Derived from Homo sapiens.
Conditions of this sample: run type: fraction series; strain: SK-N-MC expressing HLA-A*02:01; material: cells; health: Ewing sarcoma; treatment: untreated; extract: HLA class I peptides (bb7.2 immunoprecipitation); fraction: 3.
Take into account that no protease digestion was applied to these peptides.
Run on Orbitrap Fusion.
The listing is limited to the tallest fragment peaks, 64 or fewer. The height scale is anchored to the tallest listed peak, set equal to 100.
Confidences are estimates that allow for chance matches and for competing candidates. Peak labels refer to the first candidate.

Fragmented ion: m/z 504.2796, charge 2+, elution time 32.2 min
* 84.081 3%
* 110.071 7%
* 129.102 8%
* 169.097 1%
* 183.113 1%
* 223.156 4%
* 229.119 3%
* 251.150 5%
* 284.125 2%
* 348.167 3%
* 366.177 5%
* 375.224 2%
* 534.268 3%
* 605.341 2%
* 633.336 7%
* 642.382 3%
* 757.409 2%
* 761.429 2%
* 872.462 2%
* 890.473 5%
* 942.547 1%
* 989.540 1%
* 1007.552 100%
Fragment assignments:
| m/z | ion |
|---|---|
| 375.224 | y3 |
| 642.382 | y6 |
| 757.409 | y7 |
| 251.150 | b2 |
| 366.177 | b3 |
| 534.268 | b5 |
| 633.336 | b6 |
| 761.429 | b7 |
| 890.473 | b8 |
| 229.119 | y2-H2O |
| 348.167 | b3-H2O |
| 872.462 | b8-H2O |
| 223.156 | a2 |
| 605.341 | a6 |
| 1007.552 | parent |
| 284.125 | int. DPA |
| 84.081 | imm K-NH3 |
| 110.071 | imm H |
Sequence: HLDPAVKEV
Posterior probability: 0.99
Other contenders: nothing close
PTMs: none | Calculated mass: 1006.5447 Da | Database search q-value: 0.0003